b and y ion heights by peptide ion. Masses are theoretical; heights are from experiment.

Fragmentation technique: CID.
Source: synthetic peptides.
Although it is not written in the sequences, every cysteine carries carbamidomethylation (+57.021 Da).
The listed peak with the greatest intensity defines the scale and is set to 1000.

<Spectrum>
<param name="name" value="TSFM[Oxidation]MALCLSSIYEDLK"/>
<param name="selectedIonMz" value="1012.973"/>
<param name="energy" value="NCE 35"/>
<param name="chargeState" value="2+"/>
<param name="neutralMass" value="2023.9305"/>
<peaks>
  <Peak mass="336.155" ab="19" label="b3+"/>
  <Peak mass="375.224" ab="58" label="y3+"/>
  <Peak mass="483.191" ab="43" label="b4+"/>
  <Peak mass="504.266" ab="100" label="y4+"/>
  <Peak mass="534.285" ab="7" label="y9++"/>
  <Peak mass="614.231" ab="39" label="b5+"/>
  <Peak mass="614.300" ab="39" label="y10++"/>
  <Peak mass="667.330" ab="683" label="y5+"/>
  <Peak mass="670.842" ab="35" label="y11++"/>
  <Peak mass="685.268" ab="77" label="b6+"/>
  <Peak mass="706.361" ab="18" label="y12++"/>
  <Peak mass="780.414" ab="328" label="y6+"/>
  <Peak mass="798.352" ab="182" label="b7+"/>
  <Peak mass="845.398" ab="104" label="y14++"/>
  <Peak mass="867.446" ab="609" label="y7+"/>
  <Peak mass="918.933" ab="149" label="y15++"/>
  <Peak mass="954.478" ab="697" label="y8+"/>
  <Peak mass="958.383" ab="168" label="b8+"/>
  <Peak mass="962.449" ab="49" label="y16++"/>
  <Peak mass="1067.562" ab="403" label="y9+"/>
  <Peak mass="1071.467" ab="169" label="b9+"/>
  <Peak mass="1158.499" ab="124" label="b10+"/>
  <Peak mass="1227.593" ab="1000" label="y10+"/>
  <Peak mass="1245.531" ab="50" label="b11+"/>
  <Peak mass="1340.677" ab="868" label="y11+"/>
  <Peak mass="1358.615" ab="82" label="b12+"/>
  <Peak mass="1411.714" ab="360" label="y12+"/>
  <Peak mass="1521.679" ab="62" label="b13+"/>
  <Peak mass="1542.754" ab="156" label="y13+"/>
  <Peak mass="1650.721" ab="58" label="b14+"/>
  <Peak mass="1689.790" ab="31" label="y14+"/>
  <Peak mass="1765.748" ab="65" label="b15+"/>
  <Peak mass="1836.858" ab="11" label="y15+"/>
  <Peak mass="1878.832" ab="62" label="b16+"/>
  <Peak mass="1923.890" ab="1" label="y16+"/>
</peaks>
</Spectrum>

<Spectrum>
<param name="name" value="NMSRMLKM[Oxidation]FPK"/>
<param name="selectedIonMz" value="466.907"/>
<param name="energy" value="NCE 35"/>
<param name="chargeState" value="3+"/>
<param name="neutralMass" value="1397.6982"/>
<peaks>
  <Peak mass="147.113" ab="20" label="y1+"/>
  <Peak mass="196.121" ab="1" label="y3++"/>
  <Peak mass="244.166" ab="61" label="y2+"/>
  <Peak mass="245.116" ab="19" label="b4++"/>
  <Peak mass="246.091" ab="72" label="b2+"/>
  <Peak mass="269.638" ab="7" label="y4++"/>
  <Peak mass="333.686" ab="33" label="y5++"/>
  <Peak mass="367.178" ab="13" label="b6++"/>
  <Peak mass="390.228" ab="25" label="y6++"/>
  <Peak mass="391.234" ab="45" label="y3+"/>
  <Peak mass="431.225" ab="44" label="b7++"/>
  <Peak mass="455.748" ab="384" label="y7++"/>
  <Peak mass="489.224" ab="27" label="b4+"/>
  <Peak mass="504.743" ab="23" label="b8++"/>
  <Peak mass="533.799" ab="34" label="y8++"/>
  <Peak mass="538.269" ab="138" label="y4+"/>
  <Peak mass="577.315" ab="1000" label="y9++"/>
  <Peak mass="578.277" ab="871" label="b9++"/>
  <Peak mass="620.264" ab="46" label="b5+"/>
  <Peak mass="626.804" ab="55" label="b10++"/>
  <Peak mass="642.835" ab="502" label="y10++"/>
  <Peak mass="666.364" ab="73" label="y5+"/>
  <Peak mass="733.348" ab="69" label="b6+"/>
  <Peak mass="779.448" ab="9" label="y6+"/>
  <Peak mass="861.443" ab="15" label="b7+"/>
  <Peak mass="910.489" ab="18" label="y7+"/>
  <Peak mass="1008.479" ab="3" label="b8+"/>
  <Peak mass="1153.622" ab="1" label="y9+"/>
</peaks>
</Spectrum>

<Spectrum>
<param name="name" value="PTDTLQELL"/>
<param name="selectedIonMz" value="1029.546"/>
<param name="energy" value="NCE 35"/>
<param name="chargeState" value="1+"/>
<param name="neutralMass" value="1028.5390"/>
<peaks>
  <Peak mass="314.135" ab="49" label="b3+"/>
  <Peak mass="374.229" ab="2" label="y3+"/>
  <Peak mass="415.182" ab="61" label="b4+"/>
  <Peak mass="502.287" ab="43" label="y4+"/>
  <Peak mass="528.266" ab="105" label="b5+"/>
  <Peak mass="615.371" ab="28" label="y5+"/>
  <Peak mass="656.325" ab="251" label="b6+"/>
  <Peak mass="716.419" ab="25" label="y6+"/>
  <Peak mass="785.368" ab="536" label="b7+"/>
  <Peak mass="831.446" ab="4" label="y7+"/>
  <Peak mass="898.452" ab="1000" label="b8+"/>
</peaks>
</Spectrum>

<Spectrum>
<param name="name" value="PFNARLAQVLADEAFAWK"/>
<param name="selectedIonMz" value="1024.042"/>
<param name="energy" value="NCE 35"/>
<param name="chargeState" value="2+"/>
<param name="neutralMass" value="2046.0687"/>
<peaks>
  <Peak mass="333.192" ab="226" label="y2+"/>
  <Peak mass="359.171" ab="33" label="b3+"/>
  <Peak mass="404.229" ab="156" label="y3+"/>
  <Peak mass="430.208" ab="31" label="b4+"/>
  <Peak mass="499.283" ab="58" label="b9++"/>
  <Peak mass="525.766" ab="13" label="y9++"/>
  <Peak mass="551.298" ab="192" label="y4+"/>
  <Peak mass="555.825" ab="51" label="b10++"/>
  <Peak mass="575.301" ab="18" label="y10++"/>
  <Peak mass="586.310" ab="138" label="b5+"/>
  <Peak mass="591.343" ab="67" label="b11++"/>
  <Peak mass="622.335" ab="210" label="y5+"/>
  <Peak mass="639.330" ab="39" label="y11++"/>
  <Peak mass="648.857" ab="99" label="b12++"/>
  <Peak mass="699.394" ab="125" label="b6+"/>
  <Peak mass="713.378" ab="73" label="b13++"/>
  <Peak mass="731.390" ab="25" label="y13++"/>
  <Peak mass="751.377" ab="564" label="y6+"/>
  <Peak mass="770.431" ab="163" label="b7+"/>
  <Peak mass="809.441" ab="34" label="y14++"/>
  <Peak mass="822.431" ab="111" label="b15++"/>
  <Peak mass="844.960" ab="73" label="y15++"/>
  <Peak mass="857.949" ab="70" label="b16++"/>
  <Peak mass="866.404" ab="216" label="y7+"/>
  <Peak mass="898.489" ab="305" label="b8+"/>
  <Peak mass="901.981" ab="73" label="y16++"/>
  <Peak mass="937.441" ab="301" label="y8+"/>
  <Peak mass="975.515" ab="51" label="y17++"/>
  <Peak mass="997.558" ab="471" label="b9+"/>
  <Peak mass="1050.526" ab="191" label="y9+"/>
  <Peak mass="1110.642" ab="418" label="b10+"/>
  <Peak mass="1149.594" ab="95" label="y10+"/>
  <Peak mass="1181.679" ab="338" label="b11+"/>
  <Peak mass="1277.652" ab="53" label="y11+"/>
  <Peak mass="1296.706" ab="1000" label="b12+"/>
  <Peak mass="1348.690" ab="71" label="y12+"/>
  <Peak mass="1425.749" ab="296" label="b13+"/>
  <Peak mass="1461.774" ab="55" label="y13+"/>
  <Peak mass="1496.786" ab="237" label="b14+"/>
  <Peak mass="1617.875" ab="32" label="y14+"/>
  <Peak mass="1643.854" ab="281" label="b15+"/>
  <Peak mass="1688.912" ab="29" label="y15+"/>
  <Peak mass="1714.891" ab="493" label="b16+"/>
  <Peak mass="1802.955" ab="2" label="y16+"/>
  <Peak mass="1900.970" ab="44" label="b17+"/>
</peaks>
</Spectrum>

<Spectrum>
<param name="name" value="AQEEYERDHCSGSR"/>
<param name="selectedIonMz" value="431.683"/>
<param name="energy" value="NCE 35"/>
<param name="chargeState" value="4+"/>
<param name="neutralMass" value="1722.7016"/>
<peaks>
  <Peak mass="136.073" ab="3" label="immonium Y"/>
  <Peak mass="160.090" ab="1" label="y3++"/>
  <Peak mass="175.119" ab="16" label="y1+"/>
  <Peak mass="200.103" ab="183" label="b2+"/>
  <Peak mass="203.606" ab="2" label="y4++"/>
  <Peak mass="235.103" ab="3" label="y6+++"/>
  <Peak mass="262.151" ab="2" label="y2+"/>
  <Peak mass="273.445" ab="2" label="y7+++"/>
  <Peak mass="283.621" ab="95" label="y5++"/>
  <Peak mass="319.172" ab="32" label="y3+"/>
  <Peak mass="325.479" ab="12" label="y8+++"/>
  <Peak mass="329.146" ab="16" label="b3+"/>
  <Peak mass="352.151" ab="38" label="y6++"/>
  <Peak mass="386.832" ab="12" label="b9+++"/>
  <Peak mass="406.204" ab="66" label="y4+"/>
  <Peak mass="409.664" ab="140" label="y7++"/>
  <Peak mass="422.848" ab="1000" label="y10+++"/>
  <Peak mass="453.701" ab="7" label="b7++"/>
  <Peak mass="458.188" ab="18" label="b4+"/>
  <Peak mass="465.862" ab="140" label="y11+++"/>
  <Peak mass="487.715" ab="22" label="y8++"/>
  <Peak mass="488.193" ab="22" label="b12+++"/>
  <Peak mass="511.215" ab="14" label="b8++"/>
  <Peak mass="517.204" ab="14" label="b13+++"/>
  <Peak mass="551.562" ab="207" label="y13+++"/>
  <Peak mass="566.235" ab="57" label="y5+"/>
  <Peak mass="579.744" ab="55" label="b9++"/>
  <Peak mass="621.251" ab="2" label="b5+"/>
  <Peak mass="633.768" ab="45" label="y10++"/>
  <Peak mass="659.759" ab="2" label="b10++"/>
  <Peak mass="698.289" ab="6" label="y11++"/>
  <Peak mass="703.276" ab="4" label="b11++"/>
  <Peak mass="703.294" ab="4" label="y6+"/>
  <Peak mass="731.786" ab="1" label="b12++"/>
  <Peak mass="750.294" ab="1" label="b6+"/>
  <Peak mass="775.302" ab="1" label="b13++"/>
  <Peak mass="1021.422" ab="1" label="b8+"/>
</peaks>
</Spectrum>

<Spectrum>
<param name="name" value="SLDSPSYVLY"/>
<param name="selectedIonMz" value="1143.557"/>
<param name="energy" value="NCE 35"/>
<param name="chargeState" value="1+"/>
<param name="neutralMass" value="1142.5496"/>
<peaks>
  <Peak mass="316.150" ab="1" label="b3+"/>
  <Peak mass="394.234" ab="1" label="y3+"/>
  <Peak mass="403.182" ab="6" label="b4+"/>
  <Peak mass="500.235" ab="11" label="b5+"/>
  <Peak mass="557.297" ab="7" label="y4+"/>
  <Peak mass="587.267" ab="20" label="b6+"/>
  <Peak mass="644.329" ab="3" label="y5+"/>
  <Peak mass="741.382" ab="243" label="y6+"/>
  <Peak mass="750.330" ab="162" label="b7+"/>
  <Peak mass="828.414" ab="93" label="y7+"/>
  <Peak mass="849.399" ab="899" label="b8+"/>
  <Peak mass="943.441" ab="23" label="y8+"/>
  <Peak mass="962.483" ab="1000" label="b9+"/>
  <Peak mass="1056.525" ab="1" label="y9+"/>
</peaks>
</Spectrum>

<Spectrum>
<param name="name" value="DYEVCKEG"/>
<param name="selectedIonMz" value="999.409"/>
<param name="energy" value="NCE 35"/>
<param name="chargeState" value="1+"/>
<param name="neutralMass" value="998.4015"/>
<peaks>
  <Peak mass="279.098" ab="4" label="b2+"/>
  <Peak mass="333.177" ab="60" label="y3+"/>
  <Peak mass="408.140" ab="108" label="b3+"/>
  <Peak mass="493.208" ab="224" label="y4+"/>
  <Peak mass="507.209" ab="114" label="b4+"/>
  <Peak mass="592.276" ab="157" label="y5+"/>
  <Peak mass="667.239" ab="218" label="b5+"/>
  <Peak mass="721.319" ab="64" label="y6+"/>
  <Peak mass="795.334" ab="75" label="b6+"/>
  <Peak mass="884.382" ab="430" label="y7+"/>
  <Peak mass="924.377" ab="1000" label="b7+"/>
</peaks>
</Spectrum>

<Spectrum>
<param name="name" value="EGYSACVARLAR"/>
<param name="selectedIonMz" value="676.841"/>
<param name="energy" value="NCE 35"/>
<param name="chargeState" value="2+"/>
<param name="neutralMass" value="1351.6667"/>
<peaks>
  <Peak mass="246.156" ab="13" label="y2+"/>
  <Peak mass="343.227" ab="5" label="y6++"/>
  <Peak mass="350.135" ab="7" label="b3+"/>
  <Peak mass="359.240" ab="39" label="y3+"/>
  <Peak mass="423.242" ab="8" label="y7++"/>
  <Peak mass="437.167" ab="5" label="b4+"/>
  <Peak mass="458.761" ab="25" label="y8++"/>
  <Peak mass="497.724" ab="5" label="b9++"/>
  <Peak mass="502.277" ab="23" label="y9++"/>
  <Peak mass="508.204" ab="7" label="b5+"/>
  <Peak mass="515.341" ab="7" label="y4+"/>
  <Peak mass="554.266" ab="7" label="b10++"/>
  <Peak mass="583.809" ab="23" label="y10++"/>
  <Peak mass="586.378" ab="20" label="y5+"/>
  <Peak mass="589.785" ab="4" label="b11++"/>
  <Peak mass="612.319" ab="582" label="y11++"/>
  <Peak mass="668.234" ab="1000" label="b6+"/>
  <Peak mass="685.447" ab="5" label="y6+"/>
  <Peak mass="767.303" ab="6" label="b7+"/>
  <Peak mass="838.340" ab="2" label="b8+"/>
  <Peak mass="845.477" ab="10" label="y7+"/>
  <Peak mass="916.515" ab="5" label="y8+"/>
  <Peak mass="994.441" ab="27" label="b9+"/>
  <Peak mass="1003.547" ab="7" label="y9+"/>
  <Peak mass="1107.525" ab="18" label="b10+"/>
  <Peak mass="1166.610" ab="1" label="y10+"/>
  <Peak mass="1178.562" ab="143" label="b11+"/>
  <Peak mass="1223.631" ab="1" label="y11+"/>
</peaks>
</Spectrum>

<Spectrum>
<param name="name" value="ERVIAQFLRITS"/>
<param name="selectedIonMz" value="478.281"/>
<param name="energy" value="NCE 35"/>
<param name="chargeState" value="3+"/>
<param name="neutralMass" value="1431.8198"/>
<peaks>
  <Peak mass="207.098" ab="61" label="y2+"/>
  <Peak mass="285.174" ab="37" label="b5++"/>
  <Peak mass="286.151" ab="9" label="b2+"/>
  <Peak mass="295.187" ab="49" label="y5++"/>
  <Peak mass="320.182" ab="27" label="y3+"/>
  <Peak mass="349.203" ab="418" label="b6++"/>
  <Peak mass="368.721" ab="286" label="y6++"/>
  <Peak mass="385.219" ab="13" label="b3+"/>
  <Peak mass="422.737" ab="466" label="b7++"/>
  <Peak mass="432.751" ab="113" label="y7++"/>
  <Peak mass="468.269" ab="63" label="y8++"/>
  <Peak mass="498.303" ab="61" label="b4+"/>
  <Peak mass="524.811" ab="1" label="y9++"/>
  <Peak mass="557.330" ab="103" label="b9++"/>
  <Peak mass="569.341" ab="125" label="b5+"/>
  <Peak mass="574.345" ab="14" label="y10++"/>
  <Peak mass="589.367" ab="424" label="y5+"/>
  <Peak mass="613.872" ab="382" label="b10++"/>
  <Peak mass="652.396" ab="1" label="y11++"/>
  <Peak mass="664.396" ab="1000" label="b11++"/>
  <Peak mass="697.399" ab="174" label="b6+"/>
  <Peak mass="736.435" ab="466" label="y6+"/>
  <Peak mass="844.468" ab="61" label="b7+"/>
  <Peak mass="864.494" ab="15" label="y7+"/>
  <Peak mass="935.531" ab="2" label="y8+"/>
</peaks>
</Spectrum>

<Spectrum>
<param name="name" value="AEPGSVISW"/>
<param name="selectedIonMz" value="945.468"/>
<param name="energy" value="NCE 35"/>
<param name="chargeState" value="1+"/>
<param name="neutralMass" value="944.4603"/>
<peaks>
  <Peak mass="292.129" ab="3" label="y2+"/>
  <Peak mass="298.140" ab="1" label="b3+"/>
  <Peak mass="355.161" ab="3" label="b4+"/>
  <Peak mass="405.213" ab="3" label="y3+"/>
  <Peak mass="442.193" ab="5" label="b5+"/>
  <Peak mass="504.282" ab="5" label="y4+"/>
  <Peak mass="541.262" ab="122" label="b6+"/>
  <Peak mass="591.314" ab="5" label="y5+"/>
  <Peak mass="648.335" ab="2" label="y6+"/>
  <Peak mass="654.346" ab="187" label="b7+"/>
  <Peak mass="741.378" ab="155" label="b8+"/>
  <Peak mass="745.388" ab="1000" label="y7+"/>
  <Peak mass="874.430" ab="3" label="y8+"/>
</peaks>
</Spectrum>

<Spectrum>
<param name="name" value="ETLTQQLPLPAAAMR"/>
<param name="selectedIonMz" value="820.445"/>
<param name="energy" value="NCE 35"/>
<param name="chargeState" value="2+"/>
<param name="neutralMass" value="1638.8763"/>
<peaks>
  <Peak mass="231.098" ab="1" label="b2+"/>
  <Peak mass="306.159" ab="14" label="y2+"/>
  <Peak mass="344.182" ab="9" label="b3+"/>
  <Peak mass="365.207" ab="3" label="y7++"/>
  <Peak mass="377.197" ab="31" label="y3+"/>
  <Peak mass="445.229" ab="17" label="b4+"/>
  <Peak mass="448.234" ab="61" label="y4+"/>
  <Peak mass="470.276" ab="6" label="y9++"/>
  <Peak mass="519.271" ab="5" label="y5+"/>
  <Peak mass="534.305" ab="7" label="y10++"/>
  <Peak mass="573.288" ab="37" label="b5+"/>
  <Peak mass="598.334" ab="21" label="y11++"/>
  <Peak mass="616.324" ab="315" label="y6+"/>
  <Peak mass="648.858" ab="40" label="y12++"/>
  <Peak mass="701.346" ab="57" label="b6+"/>
  <Peak mass="705.400" ab="42" label="y13++"/>
  <Peak mass="729.408" ab="35" label="y7+"/>
  <Peak mass="755.924" ab="47" label="y14++"/>
  <Peak mass="814.430" ab="5" label="b7+"/>
  <Peak mass="826.460" ab="1000" label="y8+"/>
  <Peak mass="911.483" ab="13" label="b8+"/>
  <Peak mass="939.544" ab="224" label="y9+"/>
  <Peak mass="1024.567" ab="127" label="b9+"/>
  <Peak mass="1067.603" ab="142" label="y10+"/>
  <Peak mass="1121.620" ab="5" label="b10+"/>
  <Peak mass="1192.657" ab="33" label="b11+"/>
  <Peak mass="1195.662" ab="56" label="y11+"/>
  <Peak mass="1263.694" ab="20" label="b12+"/>
  <Peak mass="1296.709" ab="21" label="y12+"/>
  <Peak mass="1334.731" ab="22" label="b13+"/>
  <Peak mass="1409.793" ab="1" label="y13+"/>
  <Peak mass="1465.772" ab="37" label="b14+"/>
  <Peak mass="1510.841" ab="6" label="y14+"/>
</peaks>
</Spectrum>